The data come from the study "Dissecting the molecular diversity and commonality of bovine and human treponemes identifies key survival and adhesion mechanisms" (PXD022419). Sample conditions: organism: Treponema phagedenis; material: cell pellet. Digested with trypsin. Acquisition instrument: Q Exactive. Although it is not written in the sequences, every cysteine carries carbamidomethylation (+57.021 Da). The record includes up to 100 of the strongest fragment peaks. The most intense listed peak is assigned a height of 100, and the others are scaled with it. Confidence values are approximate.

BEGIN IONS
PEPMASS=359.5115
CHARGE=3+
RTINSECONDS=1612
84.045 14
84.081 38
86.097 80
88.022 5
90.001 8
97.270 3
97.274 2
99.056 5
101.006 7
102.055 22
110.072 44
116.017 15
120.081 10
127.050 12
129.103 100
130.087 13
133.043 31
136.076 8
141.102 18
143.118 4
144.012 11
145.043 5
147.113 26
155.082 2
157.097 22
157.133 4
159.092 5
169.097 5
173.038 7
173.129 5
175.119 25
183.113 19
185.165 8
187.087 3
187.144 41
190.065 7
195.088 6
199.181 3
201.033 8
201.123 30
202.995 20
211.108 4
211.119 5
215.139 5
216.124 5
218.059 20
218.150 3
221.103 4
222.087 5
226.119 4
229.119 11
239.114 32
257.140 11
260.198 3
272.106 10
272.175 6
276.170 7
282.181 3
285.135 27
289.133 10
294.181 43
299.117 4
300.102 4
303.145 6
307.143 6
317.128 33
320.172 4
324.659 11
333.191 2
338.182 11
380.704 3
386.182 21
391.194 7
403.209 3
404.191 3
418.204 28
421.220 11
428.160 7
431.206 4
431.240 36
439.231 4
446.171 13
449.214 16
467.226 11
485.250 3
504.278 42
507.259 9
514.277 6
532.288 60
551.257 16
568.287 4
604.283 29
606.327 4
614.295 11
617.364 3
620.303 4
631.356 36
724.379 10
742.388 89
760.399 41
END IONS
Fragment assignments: {"147.11": "y1+", "294.18": "y2+", "431.24": "y3+", "216.12": "y3++", "532.29": "y4+", "631.36": "y5+", "760.40": "y6+", "380.70": "y6++", "218.06": "b2+", "317.13": "b3+", "446.17": "b4+", "129.10": "y1-H2O+", "130.09": "y1-NH3+", "276.17": "y2-H2O+", "514.28": "y4-H2O+", "742.39": "y6-H2O+", "299.12": "b3-H2O+", "428.16": "b4-H2O+", "133.04": "a1+", "190.07": "a2+", "289.13": "a3+", "320.17": "internal VTH-H2O", "338.18": "internal VTH", "386.18": "internal THF", "467.23": "internal EVTH", "485.25": "internal VTHF", "84.05": "imm E-H2O", "84.08": "imm K-NH3", "102.06": "imm E", "110.07": "imm H", "120.08": "imm F"}
Proposed peptide: CGVEVTHFK
Reliability: 0.99
Precursor mass error: +0.6 ppm | Bond coverage: 7 of 8 | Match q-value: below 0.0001 | Order not fixed by the main ion series: C1-G2